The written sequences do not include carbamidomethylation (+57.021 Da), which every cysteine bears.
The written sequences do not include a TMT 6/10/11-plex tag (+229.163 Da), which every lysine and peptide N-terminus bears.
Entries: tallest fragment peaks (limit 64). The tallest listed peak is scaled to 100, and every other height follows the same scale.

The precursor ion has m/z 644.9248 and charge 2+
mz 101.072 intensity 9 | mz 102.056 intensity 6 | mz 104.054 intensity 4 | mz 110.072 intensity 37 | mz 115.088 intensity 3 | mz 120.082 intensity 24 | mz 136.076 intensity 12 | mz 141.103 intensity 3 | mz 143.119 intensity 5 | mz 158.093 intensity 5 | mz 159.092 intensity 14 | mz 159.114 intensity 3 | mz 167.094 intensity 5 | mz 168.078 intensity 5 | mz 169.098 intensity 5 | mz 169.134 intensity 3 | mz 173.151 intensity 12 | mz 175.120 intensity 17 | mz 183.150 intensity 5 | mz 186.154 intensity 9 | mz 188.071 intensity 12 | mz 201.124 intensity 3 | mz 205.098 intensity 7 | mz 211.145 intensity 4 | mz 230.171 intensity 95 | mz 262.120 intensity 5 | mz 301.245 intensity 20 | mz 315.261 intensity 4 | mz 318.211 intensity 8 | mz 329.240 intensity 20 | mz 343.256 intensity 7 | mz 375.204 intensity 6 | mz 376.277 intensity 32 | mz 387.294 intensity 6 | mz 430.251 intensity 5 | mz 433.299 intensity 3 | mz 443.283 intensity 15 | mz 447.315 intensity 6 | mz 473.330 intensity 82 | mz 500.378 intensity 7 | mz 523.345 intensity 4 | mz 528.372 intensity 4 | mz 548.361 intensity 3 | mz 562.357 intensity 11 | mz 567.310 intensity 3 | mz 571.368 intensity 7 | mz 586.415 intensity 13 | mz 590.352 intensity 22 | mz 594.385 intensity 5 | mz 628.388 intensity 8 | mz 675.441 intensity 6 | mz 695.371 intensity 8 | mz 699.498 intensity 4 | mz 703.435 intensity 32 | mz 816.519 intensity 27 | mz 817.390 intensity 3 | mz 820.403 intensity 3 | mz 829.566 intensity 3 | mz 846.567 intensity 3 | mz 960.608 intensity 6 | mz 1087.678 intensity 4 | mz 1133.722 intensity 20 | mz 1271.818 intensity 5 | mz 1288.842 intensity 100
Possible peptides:
  VNFLLPK (very high, 99%)
Precursor error: +2.3 ppm
Matched intensity: 62%
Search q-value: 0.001
Precursor neutral mass: 1287.835 Da
Order not fixed by the main ion series: none
Fragment annotation: 120.08 is Imm-F; 230.17 is tag ion; 301.25 is a1; 329.24 is b1; 375.20 is internal NFL; 376.28 is y1; 443.28 is b2; 473.33 is y2; 562.36 is a3; 586.42 is y3; 590.35 is b3; 675.44 is a4; 699.50 is y4; 703.44 is b4; 816.52 is b5; 846.57 is y5; 960.61 is y6; 1288.84 is prec

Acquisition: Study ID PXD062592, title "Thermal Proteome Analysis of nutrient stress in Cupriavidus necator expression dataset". The sample under study is from Cupriavidus necator H16. Cleavage enzyme: trypsin. The mass spectrometer was Q Exactive. Charge deconvolution was applied to those fragments whose charge was readable.